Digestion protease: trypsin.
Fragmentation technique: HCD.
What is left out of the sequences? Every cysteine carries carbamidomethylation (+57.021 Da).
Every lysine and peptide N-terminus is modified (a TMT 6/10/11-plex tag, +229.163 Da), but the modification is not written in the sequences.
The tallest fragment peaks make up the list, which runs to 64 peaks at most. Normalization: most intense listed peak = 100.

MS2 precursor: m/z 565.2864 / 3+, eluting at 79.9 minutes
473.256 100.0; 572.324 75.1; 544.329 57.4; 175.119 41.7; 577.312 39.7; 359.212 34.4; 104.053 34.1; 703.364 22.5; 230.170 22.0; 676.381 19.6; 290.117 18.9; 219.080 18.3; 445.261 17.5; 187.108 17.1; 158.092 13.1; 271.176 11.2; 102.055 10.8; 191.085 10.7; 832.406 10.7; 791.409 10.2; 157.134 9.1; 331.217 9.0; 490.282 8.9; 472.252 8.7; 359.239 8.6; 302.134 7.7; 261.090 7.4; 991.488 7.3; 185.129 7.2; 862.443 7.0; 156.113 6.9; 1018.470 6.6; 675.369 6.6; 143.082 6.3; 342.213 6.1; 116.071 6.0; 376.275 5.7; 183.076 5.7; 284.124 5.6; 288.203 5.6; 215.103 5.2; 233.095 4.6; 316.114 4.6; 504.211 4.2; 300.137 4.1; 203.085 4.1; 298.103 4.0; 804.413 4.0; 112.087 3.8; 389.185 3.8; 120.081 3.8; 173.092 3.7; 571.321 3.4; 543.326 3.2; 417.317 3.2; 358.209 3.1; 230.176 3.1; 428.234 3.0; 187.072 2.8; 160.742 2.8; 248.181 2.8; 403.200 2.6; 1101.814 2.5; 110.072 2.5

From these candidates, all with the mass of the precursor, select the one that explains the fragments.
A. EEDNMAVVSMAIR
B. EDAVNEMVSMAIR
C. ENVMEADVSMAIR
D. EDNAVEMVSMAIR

ENVMEADVSMAIR, choice C. Matching b and y ions: 8 for A, 8 for B, 15 for C and 8 for D.

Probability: 99%
Peaks accounted for: 175.119 y1, 288.203 y2, 359.239 y3, 490.282 y4, 577.312 y5, 676.381 y6, 791.409 y7, 862.443 y8, 991.488 y9, 359.212 b1, 473.256 b2, 572.324 b3, 703.364 b4, 832.406 b5, 1018.470 b7, 158.092 y1-NH3, 271.176 y2-NH3, 342.213 y3-NH3, 331.217 a1, 445.261 a2, 544.329 a3, 675.369 a4, 804.413 a5, 157.134 internal AI-CO, 185.129 internal AI, 187.072 internal AD, 187.108 internal VS, 191.085 internal SM-CO, 203.085 internal MA, 215.103 internal DV, 219.080 internal SM, 233.095 internal ME-CO, 261.090 internal ME, 284.124 internal DVS-H2O, 290.117 internal SMA, 298.103 internal EAD-H2O, 302.134 internal DVS, 316.114 internal EAD, 389.185 internal VSMA, 403.200 internal SMAI, 102.055 imm. E, 104.053 imm. M, 112.087 imm. R-NH3, 230.170 intact tag